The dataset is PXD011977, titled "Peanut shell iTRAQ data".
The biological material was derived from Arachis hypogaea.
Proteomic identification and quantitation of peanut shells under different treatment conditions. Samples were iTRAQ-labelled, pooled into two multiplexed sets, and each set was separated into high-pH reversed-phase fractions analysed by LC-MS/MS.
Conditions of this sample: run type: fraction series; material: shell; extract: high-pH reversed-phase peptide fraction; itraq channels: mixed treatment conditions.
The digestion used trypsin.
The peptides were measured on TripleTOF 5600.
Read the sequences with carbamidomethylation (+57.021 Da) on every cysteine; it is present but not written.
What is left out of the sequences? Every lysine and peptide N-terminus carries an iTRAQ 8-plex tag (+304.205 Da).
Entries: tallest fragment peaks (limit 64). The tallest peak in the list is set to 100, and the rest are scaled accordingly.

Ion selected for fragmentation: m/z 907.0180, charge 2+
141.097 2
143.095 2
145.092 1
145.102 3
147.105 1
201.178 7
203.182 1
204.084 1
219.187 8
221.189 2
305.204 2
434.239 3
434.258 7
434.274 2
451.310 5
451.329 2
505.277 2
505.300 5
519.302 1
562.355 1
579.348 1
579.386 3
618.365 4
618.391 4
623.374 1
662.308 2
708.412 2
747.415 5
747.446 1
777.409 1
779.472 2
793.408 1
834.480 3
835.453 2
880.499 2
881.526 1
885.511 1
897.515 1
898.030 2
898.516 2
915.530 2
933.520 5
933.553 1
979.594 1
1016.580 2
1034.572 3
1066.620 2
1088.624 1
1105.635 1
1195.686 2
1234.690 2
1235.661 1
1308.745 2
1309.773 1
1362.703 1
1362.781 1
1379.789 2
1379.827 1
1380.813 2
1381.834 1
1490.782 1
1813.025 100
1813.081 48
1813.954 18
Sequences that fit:
  EALESVTAEQK (99%)
Modified residues: only the fixed ones | Molecular formula: C64[13C]14H133N19[15N]2O27 | Theoretical neutral mass: 1812.0090 Da | Error: +6.9 ppm | Cleavages seen: 9 of 10 | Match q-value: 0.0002 | Protein: Transmembrane emp24 domain-containing protein (Ahy_A09g042399, A0A444XW24) | Residues: 151-161 | Protein's organism: Arachis hypogaea | Order not fixed by the main ion series: S5-V6
Peak labels: y1 451.310 | y2 579.386 | y3 708.412 | y4 779.472 | y5 880.499 | y7 1066.620 | y9 1308.745 | y10 1379.789 | b1 434.258 | b2 505.300 | b3 618.365 | b4 747.415 | b6 933.520 | b7 1034.572 | b10 1362.703 | y2-NH3 562.355 | parent-NH3 2+ 898.516 | parent 1813.025